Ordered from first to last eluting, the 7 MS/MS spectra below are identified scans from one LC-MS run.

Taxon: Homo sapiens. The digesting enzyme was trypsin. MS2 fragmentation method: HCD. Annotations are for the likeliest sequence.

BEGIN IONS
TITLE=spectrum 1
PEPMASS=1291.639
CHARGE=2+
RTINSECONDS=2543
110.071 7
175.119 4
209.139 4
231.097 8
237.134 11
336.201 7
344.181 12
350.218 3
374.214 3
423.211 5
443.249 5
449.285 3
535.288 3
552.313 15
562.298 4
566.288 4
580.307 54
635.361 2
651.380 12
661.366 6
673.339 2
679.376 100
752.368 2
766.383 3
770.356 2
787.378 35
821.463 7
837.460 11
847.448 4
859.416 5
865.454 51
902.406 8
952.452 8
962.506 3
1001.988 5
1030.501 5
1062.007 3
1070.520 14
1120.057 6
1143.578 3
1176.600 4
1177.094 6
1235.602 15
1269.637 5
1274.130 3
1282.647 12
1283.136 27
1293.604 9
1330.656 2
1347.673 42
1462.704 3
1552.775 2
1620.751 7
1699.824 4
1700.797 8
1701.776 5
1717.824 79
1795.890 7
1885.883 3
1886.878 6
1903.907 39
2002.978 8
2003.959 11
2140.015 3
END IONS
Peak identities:
immonium H	110.071
y1	175.119
internal-VH-28	209.139
b2	231.097
internal-VH	237.134
internal-VHV	336.201
b3	344.181
internal-IVH	350.218
y3	374.214
internal-HVW	423.211
b4	443.249
internal-IVHV	449.285
a5	552.313
b5-18	562.298
b5	580.307
a6	651.380
b6-18	661.366
y6	673.339
b6	679.376
y7-17	770.356
y7	787.378
a7	837.460
b7-18	847.448
y16^2	859.416
b7	865.454
y8	902.406
y17^2	952.452
b8	962.506
y18^2	1001.988
y9	1030.501
y19-17^2	1062.007
y19^2	1070.520
y20^2	1120.057
y10	1143.578
y21^2	1176.600
y21^2 13C	1177.094
b11	1235.602
precursor-17^2	1283.136
y12-17	1330.656
y12	1347.673
y13	1462.704
b14	1552.775
y16-18	1699.824
y16-17	1700.797
y16	1717.824
b16	1795.890
y17-18	1885.883
y17-17	1886.878
y17	1903.907
y18	2002.978
y19	2140.015
Proposed peptides:
1. TEIVHVWPGTDGFLKDNNNAAQR | 0.99
Modified residues: none | Species: Homo sapiens

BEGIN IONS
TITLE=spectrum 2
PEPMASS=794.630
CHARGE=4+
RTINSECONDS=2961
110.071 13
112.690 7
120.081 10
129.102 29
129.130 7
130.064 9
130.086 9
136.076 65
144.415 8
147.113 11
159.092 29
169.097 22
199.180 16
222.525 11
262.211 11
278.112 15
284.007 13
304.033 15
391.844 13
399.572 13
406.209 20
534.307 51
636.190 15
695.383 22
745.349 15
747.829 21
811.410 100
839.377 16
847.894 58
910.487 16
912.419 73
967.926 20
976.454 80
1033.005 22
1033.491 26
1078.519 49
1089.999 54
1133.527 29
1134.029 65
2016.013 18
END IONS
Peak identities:
immonium H	110.071
y1-18	129.102
y1-17	130.086
immonium Y	136.076
y1	147.113
internal-YN	278.112
b7^2	406.209
b5	534.307
y12^2	747.829
b7	811.410
y14-17^2	839.377
y14^2	847.894
b8	910.487
y15^2	912.419
y16-17^2	967.926
y16^2	976.454
y17^2	1033.005
y18^2	1089.999
y19^2	1133.527
y19^2 13C	1134.029
Proposed peptides:
1. HPVTVYNVSNLQESLEAEEMDEETKRK | 0.90
Modified residues: none | Species: Homo sapiens

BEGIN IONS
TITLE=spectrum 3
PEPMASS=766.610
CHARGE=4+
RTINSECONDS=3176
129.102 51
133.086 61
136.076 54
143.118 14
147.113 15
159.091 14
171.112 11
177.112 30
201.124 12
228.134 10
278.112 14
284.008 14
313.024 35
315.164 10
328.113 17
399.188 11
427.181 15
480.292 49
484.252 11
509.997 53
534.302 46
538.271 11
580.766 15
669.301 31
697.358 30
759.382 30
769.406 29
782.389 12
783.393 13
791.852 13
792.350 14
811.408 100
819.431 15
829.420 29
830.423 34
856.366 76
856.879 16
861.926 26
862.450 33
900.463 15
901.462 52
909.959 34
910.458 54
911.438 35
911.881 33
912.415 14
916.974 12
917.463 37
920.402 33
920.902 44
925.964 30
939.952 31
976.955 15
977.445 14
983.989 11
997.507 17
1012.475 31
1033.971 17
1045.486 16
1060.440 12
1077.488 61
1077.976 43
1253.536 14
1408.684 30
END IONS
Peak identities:
immonium Y	136.076
internal-SNL	315.164
b5	534.302
b6	697.358
y13^2	791.852
y13^2 13C	792.350
b7	811.408
y14^2	856.366
y15-17^2	911.881
y15^2	920.402
y15^2 13C	920.902
y16^2	976.955
b9	997.507
y17^2	1033.971
y18-64^2	1045.486
y18^2	1077.488
y10	1253.536
Proposed peptides:
1. HPVTVYNVSNLQESLEAEEM(ox)DEETKR | 0.90
Modified residues: oxidation on M20 | Species: Homo sapiens

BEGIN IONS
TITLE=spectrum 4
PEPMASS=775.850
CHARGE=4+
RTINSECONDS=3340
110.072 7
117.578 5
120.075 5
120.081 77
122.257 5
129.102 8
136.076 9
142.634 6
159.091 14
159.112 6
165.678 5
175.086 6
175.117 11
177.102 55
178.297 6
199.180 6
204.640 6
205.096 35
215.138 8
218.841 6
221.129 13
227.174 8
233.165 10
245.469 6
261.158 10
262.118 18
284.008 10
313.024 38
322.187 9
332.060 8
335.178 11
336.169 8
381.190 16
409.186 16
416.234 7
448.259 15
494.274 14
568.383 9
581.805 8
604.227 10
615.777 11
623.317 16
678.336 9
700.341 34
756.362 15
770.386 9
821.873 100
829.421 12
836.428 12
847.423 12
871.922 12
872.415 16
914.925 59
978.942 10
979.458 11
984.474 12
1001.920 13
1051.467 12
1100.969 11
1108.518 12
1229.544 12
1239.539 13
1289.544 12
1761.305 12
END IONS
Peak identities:
immonium H	110.072
immonium F	120.081
y1-18	129.102
a2	177.102
b2	205.096
internal-IT	215.138
internal-FI-28	233.165
internal-FI	261.158
b3	262.118
y3	335.178
a4	381.190
b4	409.186
y4	448.259
b6	623.317
y6	700.341
b7	770.386
y14^2	821.873
y7	847.423
y16^2	914.925
y17^2	979.458
y8	984.474
y10	1229.544
y21^2	1239.539
Proposed peptides:
1. GFGFITFEDEQ(deam)SVDQAVNMHFHDIMGK | 0.95
Modified residues: deamidation on Q11 | Species: Homo sapiens

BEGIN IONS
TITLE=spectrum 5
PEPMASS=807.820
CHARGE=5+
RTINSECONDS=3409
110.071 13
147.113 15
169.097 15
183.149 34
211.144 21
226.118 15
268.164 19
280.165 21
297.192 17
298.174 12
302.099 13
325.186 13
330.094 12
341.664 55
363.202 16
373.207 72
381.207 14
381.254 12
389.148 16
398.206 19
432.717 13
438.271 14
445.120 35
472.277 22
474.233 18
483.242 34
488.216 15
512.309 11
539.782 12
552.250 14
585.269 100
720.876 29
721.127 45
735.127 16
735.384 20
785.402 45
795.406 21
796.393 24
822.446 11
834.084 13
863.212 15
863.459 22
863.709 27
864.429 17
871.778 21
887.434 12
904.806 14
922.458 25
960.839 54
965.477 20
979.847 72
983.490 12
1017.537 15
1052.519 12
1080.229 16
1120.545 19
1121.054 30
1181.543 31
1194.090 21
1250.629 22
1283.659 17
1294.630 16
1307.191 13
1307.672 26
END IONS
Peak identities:
immonium H	110.071
y1	147.113
internal-GPA	226.118
internal-LGP	268.164
internal-PLS-18	280.165
internal-PLS	298.174
internal-GPAV	325.186
y3	373.207
y4	472.277
internal-PLSTL	512.309
y7	785.402
y21^3	796.393
y22^3	834.084
y23^3	871.778
y16^2	887.434
y24^3	904.806
y8	922.458
y26^3	960.839
y27^3	979.847
y28^3	1017.537
y30^3	1080.229
y20^2	1120.545
y20^2 13C	1121.054
y11	1181.543
y21^2	1194.090
b23^2	1250.629
y12	1294.630
Proposed peptides:
1. (ac)-C(cam)GLDVPLSTLGPAVIIFHETVHTQLLGSDHPSEVPEK | 0.90
Modified residues: acetylation on the N-terminus and carbamidomethylation on C1 | Species: Homo sapiens

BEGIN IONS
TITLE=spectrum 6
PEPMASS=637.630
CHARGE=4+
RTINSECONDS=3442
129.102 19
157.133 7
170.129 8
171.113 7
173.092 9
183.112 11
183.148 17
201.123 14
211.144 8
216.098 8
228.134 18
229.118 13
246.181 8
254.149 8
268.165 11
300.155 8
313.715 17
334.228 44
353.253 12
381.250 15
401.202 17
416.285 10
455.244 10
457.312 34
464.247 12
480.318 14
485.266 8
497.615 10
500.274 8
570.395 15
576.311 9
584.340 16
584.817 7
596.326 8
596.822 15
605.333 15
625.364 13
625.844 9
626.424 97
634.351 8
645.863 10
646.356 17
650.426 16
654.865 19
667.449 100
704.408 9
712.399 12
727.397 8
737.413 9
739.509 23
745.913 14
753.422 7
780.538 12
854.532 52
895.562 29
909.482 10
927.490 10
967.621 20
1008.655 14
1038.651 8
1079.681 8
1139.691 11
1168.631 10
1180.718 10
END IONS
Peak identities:
y1-18	129.102
b1	171.113
internal-GAV	228.134
y2	246.181
internal-PLG	268.165
internal-EAV	300.155
y6^2	313.715
internal-IPLG	381.250
internal-TAID	401.202
y4	416.285
internal-PLGLV	480.318
b12-18^2	596.822
y6	626.424
b13-18^2	646.356
y7	739.509
y8	854.532
y9	967.621
y10	1038.651
y11	1139.691
Proposed peptides:
1. (ac)-KVGEAVQNTLGAVVTAIDIPLGLVK | 0.90
Modified residues: acetylation on the N-terminus | Species: Homo sapiens

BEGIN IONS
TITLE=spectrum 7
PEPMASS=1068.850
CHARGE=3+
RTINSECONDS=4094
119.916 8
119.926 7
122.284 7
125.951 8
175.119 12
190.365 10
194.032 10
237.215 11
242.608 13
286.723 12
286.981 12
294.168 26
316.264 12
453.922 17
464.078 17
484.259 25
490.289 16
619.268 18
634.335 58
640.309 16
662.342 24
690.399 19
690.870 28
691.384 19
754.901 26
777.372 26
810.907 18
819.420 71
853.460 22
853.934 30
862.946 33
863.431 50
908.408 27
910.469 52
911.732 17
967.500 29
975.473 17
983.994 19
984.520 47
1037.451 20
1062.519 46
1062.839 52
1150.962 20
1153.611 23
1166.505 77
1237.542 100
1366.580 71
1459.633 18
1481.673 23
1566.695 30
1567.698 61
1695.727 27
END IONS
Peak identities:
y1	175.119
b2	294.168
b8^2	484.259
b4	490.289
y10^2	619.268
b11^2	634.335
y5	662.342
b6	690.399
b12^2	690.870
b13^2	754.901
y6	777.372
b14-17^2	810.907
b14^2	819.420
b7	853.460
b15-18^2	853.934
b15^2	862.946
y7	908.408
b16-18^2	910.469
b8	967.500
b17-17^2	975.473
b17^2	983.994
y8	1037.451
precursor-18^3	1062.519
precursor-17^3	1062.839
b10	1153.611
y9	1166.505
y10	1237.542
y11	1366.580
y13	1566.695
y13 13C	1567.698
y14	1695.727
Proposed peptides:
1. RHPVTVYNVSNLQESLEAEEMDEETKR picked at isotope +1 | 0.90
Modified residues: none | Species: Homo sapiens